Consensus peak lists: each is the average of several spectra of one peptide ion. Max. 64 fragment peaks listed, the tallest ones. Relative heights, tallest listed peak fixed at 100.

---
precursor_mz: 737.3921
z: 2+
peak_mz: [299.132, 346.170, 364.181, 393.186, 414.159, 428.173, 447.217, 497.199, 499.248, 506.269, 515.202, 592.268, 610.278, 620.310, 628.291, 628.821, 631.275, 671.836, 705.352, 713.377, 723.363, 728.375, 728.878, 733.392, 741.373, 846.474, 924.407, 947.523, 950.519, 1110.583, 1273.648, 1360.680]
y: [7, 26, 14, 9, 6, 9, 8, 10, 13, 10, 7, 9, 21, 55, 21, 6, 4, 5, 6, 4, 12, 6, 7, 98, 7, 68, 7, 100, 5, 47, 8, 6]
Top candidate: LSYYTILNLMSR (prob. 0.99)
Theoretical neutral mass: 1472.7697 Da
Intensity explained: 88%
Peak assignments: 947.52 (y8), 733.39 (y6), 846.47 (y7), 620.31 (y5), 1110.58 (y9), 346.17 (b3-18), 610.28 (b5-18), 628.29 (b5), 364.18 (b3), 723.36 (b6-18), 506.27 (y4), 393.19 (y3), 428.17 (int. YYT), 1273.65 (y10), 515.20 (int. SYYT), 728.88 (prec-18(2+)+i), 741.37 (b6), 1360.68 (y11), 728.38 (prec-18(2+)), 414.16 (int. SYY), 671.84 (y11-18(2+)), 713.38 (a6)

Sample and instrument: The material is from Zea mays. Fragmentation method: CID.